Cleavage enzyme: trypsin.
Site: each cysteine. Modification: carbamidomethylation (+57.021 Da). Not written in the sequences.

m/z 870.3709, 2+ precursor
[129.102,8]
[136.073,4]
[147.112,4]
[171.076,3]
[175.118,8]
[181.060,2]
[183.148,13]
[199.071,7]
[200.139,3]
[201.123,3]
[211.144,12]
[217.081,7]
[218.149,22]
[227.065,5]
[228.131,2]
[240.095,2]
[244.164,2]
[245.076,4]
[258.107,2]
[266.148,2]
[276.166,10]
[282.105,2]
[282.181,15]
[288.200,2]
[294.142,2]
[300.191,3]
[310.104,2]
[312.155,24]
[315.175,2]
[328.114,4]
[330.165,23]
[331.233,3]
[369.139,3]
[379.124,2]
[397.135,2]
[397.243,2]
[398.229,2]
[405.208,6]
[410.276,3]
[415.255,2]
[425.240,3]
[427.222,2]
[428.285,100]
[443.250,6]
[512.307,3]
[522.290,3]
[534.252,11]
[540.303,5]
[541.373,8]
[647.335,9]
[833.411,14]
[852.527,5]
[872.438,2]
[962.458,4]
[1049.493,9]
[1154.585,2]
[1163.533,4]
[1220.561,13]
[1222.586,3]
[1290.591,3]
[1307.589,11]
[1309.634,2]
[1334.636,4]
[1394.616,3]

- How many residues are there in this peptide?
  15 residues long.

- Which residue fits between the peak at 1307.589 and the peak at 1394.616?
  Measured gap 87.027 versus residue mass 87.032: a match to serine (S).

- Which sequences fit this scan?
  EDTSSGNSEWIEETR
Posterior probability: 0.99
Other contenders: none close

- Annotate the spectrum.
  175.118 y1, 217.081 a2, 227.065 b2-H2O, 245.076 b2, 276.166 y2, 328.114 b3-H2O, 405.208 y3, 534.252 y4, 647.335 y5, 833.411 y6, 962.458 y7, 1049.493 y8, 1163.533 y9, 1220.561 y10, 1307.589 y11, 1394.616 y12

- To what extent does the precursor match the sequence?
  The expected m/z is 870.3714, making the error -0.5 ppm.

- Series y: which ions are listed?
  y1, y2, y3, y4, y5, y6, y7, y8, y9, y10, y11 and y12.

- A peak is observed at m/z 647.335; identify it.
  m/z 647.335 is identified as y5, representing the last 5 residues (IEETR), charge 1+.

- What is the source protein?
  Protein SEC13 homolog (A0A5K4F2P8), residues 202 to 216; number of other genes with the same peptide: 1.